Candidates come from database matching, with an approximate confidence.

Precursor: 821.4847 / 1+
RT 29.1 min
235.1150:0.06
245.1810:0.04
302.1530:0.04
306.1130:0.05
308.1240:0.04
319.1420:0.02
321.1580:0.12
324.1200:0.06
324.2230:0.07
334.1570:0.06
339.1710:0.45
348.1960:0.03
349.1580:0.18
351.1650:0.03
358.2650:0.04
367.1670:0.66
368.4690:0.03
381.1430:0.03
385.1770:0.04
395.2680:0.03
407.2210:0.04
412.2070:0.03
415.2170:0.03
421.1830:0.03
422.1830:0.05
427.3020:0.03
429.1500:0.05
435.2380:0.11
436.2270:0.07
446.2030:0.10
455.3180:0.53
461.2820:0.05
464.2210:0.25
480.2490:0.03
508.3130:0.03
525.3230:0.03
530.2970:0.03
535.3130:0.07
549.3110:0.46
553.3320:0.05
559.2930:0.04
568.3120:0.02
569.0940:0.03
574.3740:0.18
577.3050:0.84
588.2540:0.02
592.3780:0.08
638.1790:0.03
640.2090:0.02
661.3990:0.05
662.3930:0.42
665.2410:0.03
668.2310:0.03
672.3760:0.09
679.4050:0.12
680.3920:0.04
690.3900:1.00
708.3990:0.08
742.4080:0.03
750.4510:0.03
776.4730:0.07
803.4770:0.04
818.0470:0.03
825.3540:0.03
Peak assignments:
ion	m/z
y2	245.1810
y3	358.2650
y4	455.3180
y5	592.3780
y6	679.4050
y7	750.4510
b4	367.1670
b5	464.2210
b6	577.3050
b7	690.3900
y6-18	661.3990
b4-18	349.1580
b5-18	446.2030
b6-18	559.2930
b7-18	672.3760
a4	339.1710
a5	436.2270
a6	549.3110
a7	662.3930
p-18	803.4770
int(HP)	235.1150
int(PLL)	324.2230
int(HPL)	348.1960
int(HPLL)	461.2820
Likeliest peptide: AASHPLLL - 0.99
Modified residues: none
Calculated mass: 820.4807 Da
Precursor mass error: -4.0 ppm
Matched intensity: 76%
Protein match: Interferon-induced GTP-binding protein Mx1 (MX1, P20591)
Location: 15-22
Taxon: Homo sapiens
Residues the ladder does not order: none

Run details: Sampled organism(s): Homo sapiens. Conditions of this sample: material: pleural effusion cells; clinical group: epithelioid malignant pleural mesothelioma; extract: HLA class I peptides (W6/32 immunoprecipitation). Prep note: protease digestion skipped. Mass spectrometer: Bruker Daltonics timsTOF series.